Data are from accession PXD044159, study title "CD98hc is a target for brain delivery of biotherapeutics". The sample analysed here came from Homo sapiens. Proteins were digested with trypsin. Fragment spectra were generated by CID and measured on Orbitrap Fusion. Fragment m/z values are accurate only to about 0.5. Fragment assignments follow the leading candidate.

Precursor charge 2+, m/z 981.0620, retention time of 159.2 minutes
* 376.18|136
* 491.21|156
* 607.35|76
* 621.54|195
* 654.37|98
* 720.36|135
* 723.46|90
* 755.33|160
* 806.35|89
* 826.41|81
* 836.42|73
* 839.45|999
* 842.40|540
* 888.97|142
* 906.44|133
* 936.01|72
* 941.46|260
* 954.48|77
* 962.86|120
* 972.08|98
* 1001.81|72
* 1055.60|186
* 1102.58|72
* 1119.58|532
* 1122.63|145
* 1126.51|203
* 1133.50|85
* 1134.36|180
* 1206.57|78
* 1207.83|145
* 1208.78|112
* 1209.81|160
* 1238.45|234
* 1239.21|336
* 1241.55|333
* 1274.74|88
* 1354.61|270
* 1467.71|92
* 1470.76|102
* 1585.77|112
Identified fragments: 376.18 is y1, 491.21 is y2, 607.35 is b6, 621.54 is y9^2, 654.37 is y3, 720.36 is b7, 755.33 is y4, 839.45 is y13^2, 842.40 is y5, 888.97 is y14^2, 906.44 is b9, 941.46 is y6, 972.08 is p-18^2, 1055.60 is y7, 1102.58 is b11-17, 1119.58 is b11, 1126.51 is y8, 1206.57 is b12, 1241.55 is y9, 1354.61 is y10, 1467.71 is y11, 1470.76 is b14, 1585.77 is b15
Assignment: AIVPILLDANVSTYDK(tmt)
Chance of being right: 99%
Modifications: a TMT 6/10/11-plex tag on K16; Theoretical neutral mass: 1960.1084 Da; Matched intensity: 70%; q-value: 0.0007; Neutral mass: 1960.109 Da; Stretches of unproven order: A1-I2, P4-I5